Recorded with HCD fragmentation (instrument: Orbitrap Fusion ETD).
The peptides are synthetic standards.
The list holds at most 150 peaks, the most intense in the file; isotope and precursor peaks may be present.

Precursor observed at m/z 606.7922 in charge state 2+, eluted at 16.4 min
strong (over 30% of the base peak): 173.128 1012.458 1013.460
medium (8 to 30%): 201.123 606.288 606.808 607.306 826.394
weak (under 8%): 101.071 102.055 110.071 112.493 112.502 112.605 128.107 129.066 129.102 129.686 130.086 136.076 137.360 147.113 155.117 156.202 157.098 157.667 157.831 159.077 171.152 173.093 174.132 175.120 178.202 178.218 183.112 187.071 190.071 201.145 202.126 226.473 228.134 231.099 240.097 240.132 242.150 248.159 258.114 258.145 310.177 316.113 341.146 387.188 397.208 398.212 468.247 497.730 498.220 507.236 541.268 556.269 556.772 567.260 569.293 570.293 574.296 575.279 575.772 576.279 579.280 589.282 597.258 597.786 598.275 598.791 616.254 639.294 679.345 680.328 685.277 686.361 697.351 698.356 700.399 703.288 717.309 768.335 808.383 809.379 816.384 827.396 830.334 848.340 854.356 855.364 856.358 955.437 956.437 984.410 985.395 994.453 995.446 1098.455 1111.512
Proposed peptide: TVGEEQTASYK
Match confidence: 99%
Not ruled out: none
Share of listed intensity explained: 80% | Backbone bonds with an ion: 10 of 10 | Cleavage: one end was not made by the enzyme | Order not fixed by the main ion series: none
Interpreted peaks: 147.11 [y1], 310.18 [y2], 397.21 [y3], 468.25 [y4], 569.29 [y5], 697.35 [y6], 826.39 [y7], 955.44 [y8], 1012.46 [y9], 556.27 [y10++], 201.12 [b2], 258.15 [b3], 387.19 [b4], 129.10 [y1-H2O], 130.09 [y1-NH3], 679.35 [y6-H2O], 680.33 [y6-NH3], 808.38 [y7-H2O], 994.45 [y9-H2O], 497.73 [y9-H2O++], 183.11 [b2-H2O], 240.13 [b3-H2O], 498.22 [b5-H2O], 173.13 [a2], 597.79 [prec-H2O++], 598.28 [prec-NH3++], 157.10 [internal VG], 159.08 [internal AS], 173.09 [internal TA], 187.07 [internal GE], 316.11 [internal GEE], 101.07 [immonium Q], 102.06 [immonium E], 136.08 [immonium Y], 174.13 [a2 isotope], 202.13 [b2 isotope], 398.21 [y3 isotope], 556.77 [y10++ isotope], 570.29 [y5 isotope], 698.36 [y6 isotope], 809.38 [y7-H2O isotope], 827.40 [y7 isotope], 956.44 [y8 isotope], 995.45 [y9-H2O isotope], 1013.46 [y9 isotope]